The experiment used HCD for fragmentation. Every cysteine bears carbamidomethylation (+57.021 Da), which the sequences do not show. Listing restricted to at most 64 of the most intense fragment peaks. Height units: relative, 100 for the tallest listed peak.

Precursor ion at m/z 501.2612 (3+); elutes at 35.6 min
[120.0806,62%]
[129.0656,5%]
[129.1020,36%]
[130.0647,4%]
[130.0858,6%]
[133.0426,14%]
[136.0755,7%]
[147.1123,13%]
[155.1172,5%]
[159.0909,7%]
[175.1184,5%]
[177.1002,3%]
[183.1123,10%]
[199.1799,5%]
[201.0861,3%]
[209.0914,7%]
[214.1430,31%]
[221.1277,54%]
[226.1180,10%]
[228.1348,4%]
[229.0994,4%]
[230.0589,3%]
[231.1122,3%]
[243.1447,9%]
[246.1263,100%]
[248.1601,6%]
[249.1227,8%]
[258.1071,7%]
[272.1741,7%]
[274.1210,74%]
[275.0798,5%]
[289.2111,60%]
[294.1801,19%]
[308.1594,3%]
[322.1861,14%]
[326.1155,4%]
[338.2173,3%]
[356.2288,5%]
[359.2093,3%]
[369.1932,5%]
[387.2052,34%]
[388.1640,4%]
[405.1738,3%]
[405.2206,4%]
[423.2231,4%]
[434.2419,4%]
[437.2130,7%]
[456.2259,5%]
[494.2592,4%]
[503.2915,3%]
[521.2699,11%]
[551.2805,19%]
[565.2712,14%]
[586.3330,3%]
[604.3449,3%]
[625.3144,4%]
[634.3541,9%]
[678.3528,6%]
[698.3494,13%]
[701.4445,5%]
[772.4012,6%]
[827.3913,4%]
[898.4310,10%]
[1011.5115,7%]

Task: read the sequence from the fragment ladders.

The precursor's neutral mass is 1500.762 Da, given m/z 501.2612 and charge 3+.

Series: y; read from: C-terminus; start: water plus a proton (19.018):
y1 147.1123: +128.0945 = K
y2 294.1801: +147.0678 = F
y3 423.2231: +129.0430 = E
y4 494.2592: +71.0361 = A
y5 551.2805: +57.0213 = G
y6 698.3494: +147.0689 = F
y7 827.3913: +129.0419 = E
y8 898.4310: +71.0397 = A
y9 1011.5115: +113.0805 = L/I
The last y ion falls 490.26 short of MH+, which corresponds to a stretch that the mass alone does not identify

The b-ion series, read from the N-terminus, with a start of 1.007 (one proton):
b2 249.1227: +248.1154 = a gap (could be F + T, in either order)
b(n) 604.3449: +355.2222 = a stretch that the mass alone does not identify

Between the cleavages of b 249.1227 and y 1011.5115, by the precursor mass: 242.14 = a gap (could be E + L/I, or K + N, in either order)

Putting the steps together: <gap 248.1154><gap 242.14>LAEFGAEFK. This is not a full sequence. I and L are not distinguished.

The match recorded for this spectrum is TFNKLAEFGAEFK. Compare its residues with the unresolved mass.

Gap 248.1154 -> TF (248.116)
Gap 242.14 -> NK (242.138)
The whole peptide comes to 1500.761 Da, against 1500.762 measured.

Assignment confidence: firm, 99%
Fragment matches: 120.0806 [F immonium] | 221.1277 [a2+] | 129.1020 [y1-H2O+] | 551.2805 [y5+] | 294.1801 [y2+] | 147.1123 [y1+] | 698.3494 [y6+] | 898.4310 [y8+] | 249.1227 [b2+] | 258.1071 [int(GAE)] | 1011.5115 [y9+] | 130.0858 [y1-NH3+] | 356.2288 [int(NKL)] | 423.2231 [y3+] | 827.3913 [y7+] | 494.2592 [y4+] | 231.1122 [b2-H2O+] | 586.3330 [b5-H2O+] | 604.3449 [b5+] | 405.1738 [int(AEFG)]